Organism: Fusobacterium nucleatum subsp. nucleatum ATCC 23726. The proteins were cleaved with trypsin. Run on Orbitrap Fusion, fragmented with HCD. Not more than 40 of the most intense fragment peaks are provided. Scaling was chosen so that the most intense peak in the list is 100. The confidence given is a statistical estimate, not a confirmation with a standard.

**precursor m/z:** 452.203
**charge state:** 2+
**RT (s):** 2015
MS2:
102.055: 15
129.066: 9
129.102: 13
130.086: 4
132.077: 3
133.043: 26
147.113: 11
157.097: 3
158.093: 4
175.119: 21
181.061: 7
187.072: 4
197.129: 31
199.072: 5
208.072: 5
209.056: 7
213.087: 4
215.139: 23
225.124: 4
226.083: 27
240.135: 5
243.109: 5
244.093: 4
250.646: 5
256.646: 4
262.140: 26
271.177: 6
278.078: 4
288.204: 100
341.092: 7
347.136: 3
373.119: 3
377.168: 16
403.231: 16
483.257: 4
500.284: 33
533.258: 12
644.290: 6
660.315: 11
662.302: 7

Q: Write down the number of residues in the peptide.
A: It contains 7 residues.

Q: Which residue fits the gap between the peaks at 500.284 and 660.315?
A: Gap: 160.031 | Match: cysteine (C) with carbamidomethylation | Residue mass: 160.031

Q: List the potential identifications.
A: ENC(+57.02)PDLR
Confidence: 99%

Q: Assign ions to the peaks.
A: 175.119 -> y_1, 288.204 -> y_2, 403.231 -> y_3, 500.284 -> y_4, 250.646 -> y_4++, 660.315 -> y_5, 244.093 -> b_2, 158.093 -> y_1-NH3, 271.177 -> y_2-NH3, 483.257 -> y_4-NH3, 226.083 -> b_2-H2O, 102.055 -> a_1, 213.087 -> int(PD), 373.119 -> int(C(+57.02)PD), 133.043 -> imm(C(cam))

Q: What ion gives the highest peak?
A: m/z 288.204 corresponds to y_2, i.e. the last 2 residues (LR), charge 1+.

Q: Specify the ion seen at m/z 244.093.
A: The signal at m/z 244.093 corresponds to b_2, namely the first 2 residues (EN), charge 1+.